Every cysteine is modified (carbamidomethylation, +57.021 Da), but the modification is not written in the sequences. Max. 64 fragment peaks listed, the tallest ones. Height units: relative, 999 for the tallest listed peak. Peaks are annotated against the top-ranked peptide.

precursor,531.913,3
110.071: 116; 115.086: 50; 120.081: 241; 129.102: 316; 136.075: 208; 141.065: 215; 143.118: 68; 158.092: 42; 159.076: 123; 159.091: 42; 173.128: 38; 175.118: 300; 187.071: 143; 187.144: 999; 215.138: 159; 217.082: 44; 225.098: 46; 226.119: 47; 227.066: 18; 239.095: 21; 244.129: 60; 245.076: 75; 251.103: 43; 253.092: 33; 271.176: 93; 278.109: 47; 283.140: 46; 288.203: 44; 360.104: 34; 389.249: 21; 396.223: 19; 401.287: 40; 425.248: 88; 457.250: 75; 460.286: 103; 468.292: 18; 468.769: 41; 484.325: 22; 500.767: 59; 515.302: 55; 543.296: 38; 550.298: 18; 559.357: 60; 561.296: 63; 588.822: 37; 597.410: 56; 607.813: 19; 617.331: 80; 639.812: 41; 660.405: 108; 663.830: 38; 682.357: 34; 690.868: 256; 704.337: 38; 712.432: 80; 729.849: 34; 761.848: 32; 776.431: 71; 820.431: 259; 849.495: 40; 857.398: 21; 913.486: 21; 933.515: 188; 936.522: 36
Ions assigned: 175.118 y1, 288.203 y2, 401.287 y3, 776.431 y6, 913.486 y7, 457.250 y7++, 500.767 y8++, 639.812 y10++, 704.337 y11++, 761.848 y12++, 187.071 b2, 158.092 y1-NH3, 271.176 y2-NH3, 484.325 y4-CH4SO, 597.410 y5-CH4SO, 712.432 y6-CH4SO, 849.495 y7-CH4SO, 425.248 y7-CH4SO++, 936.522 y8-CH4SO, 468.769 y8-CH4SO++, 607.813 y10-CH4SO++, 729.849 y12-CH4SO++, 159.076 a2, 360.104 DED internal, 110.071 Imm-H, 136.075 Imm-Y
Best candidate: ADEDYSHDLM[Oxidation]LLR
Confidence in the match: secure
Formula: C67H104N18O25S; Monoisotopic mass: 1592.7141 Da; Bond coverage: 9 of 12; Protein match: Kallikrein-1 (KLK1, P06870); Location: 113-125
Further peaks fit a co-eluting peptide: TLFGDKLCTVATLR (3+, m/z 532.29): 215.138 b2, 389.249 y3, 460.286 y4, 559.357 y5, 660.405 y6, 820.431 y7, 933.515 y8

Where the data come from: Sampled organism(s): Homo sapiens. Experimental condition: material: urine; clinical group: healthy; extract: protein fraction (ultrafiltration retentate, digested); fraction: fraction 6; method: LC-MS/MS, Q Exactive. Fragmentation type: HCD.